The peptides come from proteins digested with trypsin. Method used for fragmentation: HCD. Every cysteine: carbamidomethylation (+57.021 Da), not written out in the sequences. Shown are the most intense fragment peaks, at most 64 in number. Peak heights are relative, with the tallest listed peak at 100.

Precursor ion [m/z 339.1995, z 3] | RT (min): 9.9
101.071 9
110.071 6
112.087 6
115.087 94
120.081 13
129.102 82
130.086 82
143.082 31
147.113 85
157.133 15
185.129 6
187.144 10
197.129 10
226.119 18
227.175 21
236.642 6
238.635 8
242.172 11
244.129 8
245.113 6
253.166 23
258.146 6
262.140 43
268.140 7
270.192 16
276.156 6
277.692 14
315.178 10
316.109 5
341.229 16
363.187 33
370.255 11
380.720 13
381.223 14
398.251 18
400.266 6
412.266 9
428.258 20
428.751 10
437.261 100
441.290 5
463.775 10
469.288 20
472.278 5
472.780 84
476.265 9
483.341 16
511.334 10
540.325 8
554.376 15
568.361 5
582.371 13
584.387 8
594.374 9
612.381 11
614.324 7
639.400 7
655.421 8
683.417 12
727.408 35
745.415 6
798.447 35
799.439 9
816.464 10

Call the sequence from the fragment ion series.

From precursor m/z 339.1995 and charge 3+, the neutral mass comes to 1014.577 Da.

y series read C-terminus first; origin at water plus a proton (19.018):
y1 147.113: +128.095 = K
y2 262.140: +115.027 = D
y3 363.187: +101.047 = T
Gap from the last y ion to MH+: 652.40 = an open gap

b series, read from the N-terminus, starting from a proton (1.007):
b2 143.082: +142.075 = a gap consistent with A + A
b4 412.266: +269.184 = a gap that fits L/I + R (order open)
b5 540.325: +128.059 = Q

b 540.325 plus y 363.187 differs from the neutral mass plus two protons by 113.08 = L/I

Combined: {142.075}{269.184}QLTDK. These steps give only the mass of each gap. Read L as L or I.

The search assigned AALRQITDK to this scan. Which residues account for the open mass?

The gap of 142.075 is AA, calculated 142.074.
The gap of 269.184 is LR, calculated 269.185.
Calculated mass 1014.582 Da; observed 1014.577 Da.

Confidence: 99%
Peak labels:
y7++	437.261
a2	115.087
y1	147.113
y8++	472.780
y1-H2O	129.102
y1-NH3	130.086
y2	262.140
y3	363.187
b2	143.082
y7-H2O++	428.258
int. ALRQ	469.288
int. LRQ	398.251
int. LR	270.192
int. ALR	341.229
int. AL-CO	157.133
y6++	380.720
y7-NH3++	428.751
int. LRQI	511.334
y8-H2O++	463.775
b4	412.266
Imm-Q	101.071
y2-H2O	244.129
b5	540.325
Imm-R-NH3	112.087
y2-NH3	245.113
int. AL	185.129